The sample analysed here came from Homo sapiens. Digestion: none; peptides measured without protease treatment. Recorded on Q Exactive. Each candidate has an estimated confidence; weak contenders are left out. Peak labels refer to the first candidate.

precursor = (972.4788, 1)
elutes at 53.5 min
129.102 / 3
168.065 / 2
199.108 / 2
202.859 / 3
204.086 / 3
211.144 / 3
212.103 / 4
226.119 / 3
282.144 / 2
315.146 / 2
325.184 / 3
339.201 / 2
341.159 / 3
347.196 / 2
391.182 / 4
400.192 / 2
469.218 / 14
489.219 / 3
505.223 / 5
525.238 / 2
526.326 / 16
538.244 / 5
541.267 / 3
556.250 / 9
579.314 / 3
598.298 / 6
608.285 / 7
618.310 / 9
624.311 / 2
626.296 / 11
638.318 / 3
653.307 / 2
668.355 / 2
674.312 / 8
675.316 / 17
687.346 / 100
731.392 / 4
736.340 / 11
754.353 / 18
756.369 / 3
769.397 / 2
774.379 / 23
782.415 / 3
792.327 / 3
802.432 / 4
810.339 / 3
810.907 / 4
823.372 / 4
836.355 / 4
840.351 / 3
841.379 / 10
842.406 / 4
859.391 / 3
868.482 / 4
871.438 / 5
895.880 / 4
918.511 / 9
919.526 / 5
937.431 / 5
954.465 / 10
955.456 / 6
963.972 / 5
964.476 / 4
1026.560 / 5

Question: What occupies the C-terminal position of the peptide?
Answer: Leucine or isoleucine (L/I)

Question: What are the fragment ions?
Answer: 347.196 y3; 687.346 y6; 774.379 y7; 871.438 y8; 199.108 b2; 626.296 b6; 754.353 b7; 841.379 b8; 756.369 y7-H2O; 608.285 b6-H2O; 736.340 b7-H2O; 823.372 b8-H2O; 598.298 a6; 954.465 precursor-H2O; 955.456 precursor-NH3; 282.144 int. PSP; 315.146 int. WQ; 341.159 int. PGW; 469.218 int. PGWQ; 556.250 int. PGWQS; 653.307 int. PSPGWQ

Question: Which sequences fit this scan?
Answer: TPSPGWQSL
Estimated confidence: 99%

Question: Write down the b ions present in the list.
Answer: b2, b6, b7 and b8.